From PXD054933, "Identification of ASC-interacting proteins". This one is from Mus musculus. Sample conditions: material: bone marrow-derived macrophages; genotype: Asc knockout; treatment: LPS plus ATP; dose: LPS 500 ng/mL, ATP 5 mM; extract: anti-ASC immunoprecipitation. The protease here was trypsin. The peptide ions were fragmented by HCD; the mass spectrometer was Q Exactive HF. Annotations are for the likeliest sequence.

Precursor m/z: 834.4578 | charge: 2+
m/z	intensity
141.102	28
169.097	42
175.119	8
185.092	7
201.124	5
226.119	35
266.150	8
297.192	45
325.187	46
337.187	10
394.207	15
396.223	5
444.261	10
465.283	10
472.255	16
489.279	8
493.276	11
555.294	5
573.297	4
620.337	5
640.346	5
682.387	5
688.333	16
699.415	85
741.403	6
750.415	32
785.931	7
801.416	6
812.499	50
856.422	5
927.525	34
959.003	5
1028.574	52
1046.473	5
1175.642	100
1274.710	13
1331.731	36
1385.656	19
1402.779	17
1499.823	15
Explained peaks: y1 = 175.12, y4 = 489.28, y6 = 699.42, y7 = 812.50, y8 = 927.53, y9 = 1028.57, y10 = 1175.64, y11 = 1274.71, y12 = 1331.73, y13 = 1402.78, y14 = 1499.82, y14^2+ = 750.42, y15^2+ = 785.93, b2 = 169.10, b3 = 266.15, b4 = 337.19, b5 = 394.21, b6 = 493.28, b7 = 640.35, b9 = 856.42, y4-17 = 472.26, y6-17 = 682.39, a2 = 141.10, a6 = 465.28, internal IS = 201.12, internal PAG = 226.12, internal PAGV = 325.19
Top candidate: PAPAGVFTDIPISNIR
How sure: very strong, 99%
Next best: none in contention
Theoretical neutral mass: 1666.9043 Da
Precursor mass error: -1.9 ppm
Share of listed intensity explained: 83%
Bond coverage: 12 of 15
From protein: Dihydrolipoyllysine-residue acetyltransferase component of pyruvate dehydrogenase complex, mitochondrial (Dlat, Q8BMF4)
Protein's organism: Mus musculus
Neutral mass: 1666.901 Da
Termini: one end was not made by the enzyme
Order taken from the database: P11-I12, S13-I15